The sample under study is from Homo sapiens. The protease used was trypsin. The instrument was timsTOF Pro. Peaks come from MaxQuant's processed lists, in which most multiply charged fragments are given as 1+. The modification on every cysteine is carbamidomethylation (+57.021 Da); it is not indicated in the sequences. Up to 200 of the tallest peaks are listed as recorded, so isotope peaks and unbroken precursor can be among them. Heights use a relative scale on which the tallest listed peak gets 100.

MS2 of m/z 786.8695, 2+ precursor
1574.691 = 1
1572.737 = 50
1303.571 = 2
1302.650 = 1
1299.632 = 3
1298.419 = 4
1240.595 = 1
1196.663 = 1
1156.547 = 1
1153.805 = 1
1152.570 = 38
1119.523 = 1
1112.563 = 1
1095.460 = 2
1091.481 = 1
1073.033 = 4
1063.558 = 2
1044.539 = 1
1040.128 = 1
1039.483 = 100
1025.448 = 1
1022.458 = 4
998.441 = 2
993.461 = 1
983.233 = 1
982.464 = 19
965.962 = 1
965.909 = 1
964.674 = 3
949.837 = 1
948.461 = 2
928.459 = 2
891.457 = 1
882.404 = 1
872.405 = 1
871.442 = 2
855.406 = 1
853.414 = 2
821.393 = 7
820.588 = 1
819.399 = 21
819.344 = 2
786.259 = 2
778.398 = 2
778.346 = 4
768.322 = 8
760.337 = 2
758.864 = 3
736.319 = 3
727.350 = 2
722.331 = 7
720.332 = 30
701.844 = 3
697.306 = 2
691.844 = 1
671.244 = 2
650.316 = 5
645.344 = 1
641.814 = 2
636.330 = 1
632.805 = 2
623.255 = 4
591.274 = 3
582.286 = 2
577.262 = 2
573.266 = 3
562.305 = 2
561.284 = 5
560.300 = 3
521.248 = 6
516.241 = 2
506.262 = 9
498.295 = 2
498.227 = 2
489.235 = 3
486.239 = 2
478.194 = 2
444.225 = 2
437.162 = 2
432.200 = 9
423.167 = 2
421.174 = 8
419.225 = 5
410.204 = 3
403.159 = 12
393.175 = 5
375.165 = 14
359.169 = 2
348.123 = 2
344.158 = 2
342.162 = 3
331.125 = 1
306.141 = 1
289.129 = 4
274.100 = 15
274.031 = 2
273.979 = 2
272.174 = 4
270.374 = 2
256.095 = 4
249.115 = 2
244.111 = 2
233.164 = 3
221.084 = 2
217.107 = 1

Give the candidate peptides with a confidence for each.
GDTFIGYVCKCPR
Reliability: secure

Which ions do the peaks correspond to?
1039.483 → y8
1572.737 → prec
1152.570 → y9
720.332 → y5
819.399 → y6
982.464 → y7
274.100 → b3
403.159 → b4-H2O
432.200 → y3
421.174 → b4
650.316 → y10++
1022.458 → y8-NH3
256.095 → b3-H2O
272.174 → y2
410.204 → y6++
591.274 → b6
1299.632 → y10
573.266 → b6-H2O
560.300 → y4
853.414 → b8
641.814 → y10-NH3++
516.241 → b5-H2O
691.844 → y11-H2O++